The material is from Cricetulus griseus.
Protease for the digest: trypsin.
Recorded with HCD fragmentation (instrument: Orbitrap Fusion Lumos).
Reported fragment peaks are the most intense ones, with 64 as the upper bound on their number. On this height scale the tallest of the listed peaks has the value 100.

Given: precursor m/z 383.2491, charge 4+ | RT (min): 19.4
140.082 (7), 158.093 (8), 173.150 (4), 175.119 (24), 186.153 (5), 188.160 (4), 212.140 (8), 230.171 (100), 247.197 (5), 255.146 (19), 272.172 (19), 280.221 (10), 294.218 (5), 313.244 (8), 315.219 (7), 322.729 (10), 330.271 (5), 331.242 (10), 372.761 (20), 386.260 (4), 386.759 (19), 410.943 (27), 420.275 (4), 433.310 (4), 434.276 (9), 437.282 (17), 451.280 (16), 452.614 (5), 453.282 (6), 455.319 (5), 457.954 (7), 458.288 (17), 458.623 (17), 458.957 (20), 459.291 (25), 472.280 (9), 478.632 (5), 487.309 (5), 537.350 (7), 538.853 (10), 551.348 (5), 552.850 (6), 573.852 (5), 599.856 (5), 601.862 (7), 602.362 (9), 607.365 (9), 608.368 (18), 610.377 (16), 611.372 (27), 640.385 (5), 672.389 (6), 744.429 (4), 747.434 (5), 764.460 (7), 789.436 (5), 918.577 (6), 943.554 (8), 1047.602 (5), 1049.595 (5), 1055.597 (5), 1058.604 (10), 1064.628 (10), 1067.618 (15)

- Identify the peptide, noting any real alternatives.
  #1 (+229.16)-K(+229.16)GQEK(+229.16)PR: confident

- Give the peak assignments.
  y1 at 175.119; y2 at 272.172; y3++ at 315.219; y6 at 943.554; y6++ at 472.280; b1++ at 294.218; b2++ at 322.729; b3++ at 386.759; b4++ at 451.280; b5+++ at 420.275; y1-NH3 at 158.093; y2-NH3 at 255.146; GQEK(+229.16) internal at 672.389; whole tag at 230.171

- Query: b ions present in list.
  b1, b2, b3, b4 and b5.

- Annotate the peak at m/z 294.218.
  The ion b1++ gives the peak at m/z 294.218; it corresponds to the first residue (K), charge 2+.

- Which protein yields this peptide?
  Aspartate--tRNA ligase, cytoplasmic (Dars1, A0A8C2N5R4), residues 9 to 15 (shared; other genes: 1).

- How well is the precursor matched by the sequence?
  The calculated value is m/z 383.2487, and the resulting error is +1.0 ppm.